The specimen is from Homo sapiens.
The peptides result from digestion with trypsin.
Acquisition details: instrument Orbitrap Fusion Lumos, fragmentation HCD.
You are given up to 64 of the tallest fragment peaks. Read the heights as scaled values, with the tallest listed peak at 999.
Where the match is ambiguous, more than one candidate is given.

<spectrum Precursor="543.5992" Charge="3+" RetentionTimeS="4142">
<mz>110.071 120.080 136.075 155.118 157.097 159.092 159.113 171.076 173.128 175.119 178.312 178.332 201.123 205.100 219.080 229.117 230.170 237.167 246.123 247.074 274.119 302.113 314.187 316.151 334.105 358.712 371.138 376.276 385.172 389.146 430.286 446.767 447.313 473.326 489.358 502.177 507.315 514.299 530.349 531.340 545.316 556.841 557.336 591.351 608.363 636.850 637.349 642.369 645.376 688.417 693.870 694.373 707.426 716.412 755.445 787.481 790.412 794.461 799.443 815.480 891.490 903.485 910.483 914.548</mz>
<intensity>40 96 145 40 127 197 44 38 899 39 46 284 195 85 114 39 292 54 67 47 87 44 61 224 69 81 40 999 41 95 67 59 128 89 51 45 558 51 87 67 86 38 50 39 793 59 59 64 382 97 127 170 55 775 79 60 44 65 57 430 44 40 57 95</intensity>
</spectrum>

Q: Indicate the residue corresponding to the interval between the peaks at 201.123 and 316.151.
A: The spacing comes out at 115.028. That corresponds to aspartate (D), residue mass 115.027.

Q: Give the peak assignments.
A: y1 +K[TMT6plex] 376.276, y2 +M 507.315, y3 +T 608.363, y4 +V 707.426, y5 +S 794.461, b2 +SI 201.123, b3 +D 316.151, a2 173.128, int MS 219.080, int ID 229.117, int SW-CO 246.123, int DM 247.074, int SW 274.119, int WD 302.113, int DMS 334.105, int SWD 389.146, imm W 159.092, whole tag 230.170

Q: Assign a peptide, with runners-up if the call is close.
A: SIDMSWDSVTMK[TMT6plex]
P(correct): 99%